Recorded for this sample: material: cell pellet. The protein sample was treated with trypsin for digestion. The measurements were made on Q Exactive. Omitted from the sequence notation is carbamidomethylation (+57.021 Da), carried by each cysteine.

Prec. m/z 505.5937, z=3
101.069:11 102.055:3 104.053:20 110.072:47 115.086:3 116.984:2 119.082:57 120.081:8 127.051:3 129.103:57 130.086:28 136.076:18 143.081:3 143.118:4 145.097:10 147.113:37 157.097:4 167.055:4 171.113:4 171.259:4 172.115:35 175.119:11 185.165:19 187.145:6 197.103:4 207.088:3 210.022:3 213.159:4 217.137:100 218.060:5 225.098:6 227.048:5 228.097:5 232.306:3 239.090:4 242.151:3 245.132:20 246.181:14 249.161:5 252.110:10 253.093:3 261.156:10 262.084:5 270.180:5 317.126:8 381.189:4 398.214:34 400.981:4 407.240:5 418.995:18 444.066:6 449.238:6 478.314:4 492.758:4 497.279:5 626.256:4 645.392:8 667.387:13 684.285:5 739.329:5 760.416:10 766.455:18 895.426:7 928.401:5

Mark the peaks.
- 110.072: imm. H
- 129.103: y1-H2O
- 130.086: y1-NH3
- 147.113: y1
- 242.151: AGI internal
- 246.181: y2
- 262.084: b2
- 270.180: GVI internal
- 317.126: CGV internal
- 449.238: y9++
- 492.758: y10++
- 645.392: y7
- 760.416: y8

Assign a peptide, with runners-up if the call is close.
- TCGVISHDSAAGIVK (prob. 0.99)
Another precursor seems to contribute: MIVGLVHNK, 2+, precursor 505.80. Ions: b2 245.132, y2 261.156, y3 398.214, y4 497.279, y6 667.387, y7 766.455